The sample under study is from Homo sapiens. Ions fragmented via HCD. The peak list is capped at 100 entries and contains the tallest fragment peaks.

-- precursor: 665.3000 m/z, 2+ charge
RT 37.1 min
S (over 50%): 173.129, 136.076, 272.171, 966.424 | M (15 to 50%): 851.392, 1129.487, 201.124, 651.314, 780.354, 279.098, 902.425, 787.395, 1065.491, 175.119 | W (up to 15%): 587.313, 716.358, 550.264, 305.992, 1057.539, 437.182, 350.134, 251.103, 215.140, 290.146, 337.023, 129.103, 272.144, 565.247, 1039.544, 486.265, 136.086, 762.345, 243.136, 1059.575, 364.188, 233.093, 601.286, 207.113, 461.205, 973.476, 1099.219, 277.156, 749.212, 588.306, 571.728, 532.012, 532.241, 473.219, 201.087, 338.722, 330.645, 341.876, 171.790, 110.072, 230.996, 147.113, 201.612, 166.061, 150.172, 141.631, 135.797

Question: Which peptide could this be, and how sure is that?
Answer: SLYDAETLM[Oxidation]DR (confidence 90%)

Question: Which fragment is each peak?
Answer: imm Y 136.076; a2+ 173.129; y1+ 175.119; int. AE 201.087; b2+ 201.124; int. TL 215.140; int. YD-CO 251.103; int. LY 277.156; int. YD 279.098; y2+ 290.146; int. YDA 350.134; b3+ 364.188; y3+ 437.182; b4-H2O+ 461.205; y4-CH4SO+ 486.265; b5-H2O+ 532.241; y4+ 550.264; y9++ 565.247; y5-CH4SO+ 587.313; y5+ 651.314; y6-CH4SO+ 716.358; y7-CH4SO+ 787.395; y7+ 851.392; y8-CH4SO+ 902.425; y8+ 966.424; y9-CH4SO+ 1065.491; y9+ 1129.487

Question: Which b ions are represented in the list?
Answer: b2 and b3.

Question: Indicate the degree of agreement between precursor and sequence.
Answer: theoretical_mz=665.3032; error=-4.8 ppm.

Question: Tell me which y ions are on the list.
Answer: y1, y2, y3, y4, y5, y7, y8 and y9.

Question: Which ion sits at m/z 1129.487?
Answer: Peak at m/z 1129.487, assigned y9+: the last 9 residues (YDAETLMDR), charge 1+.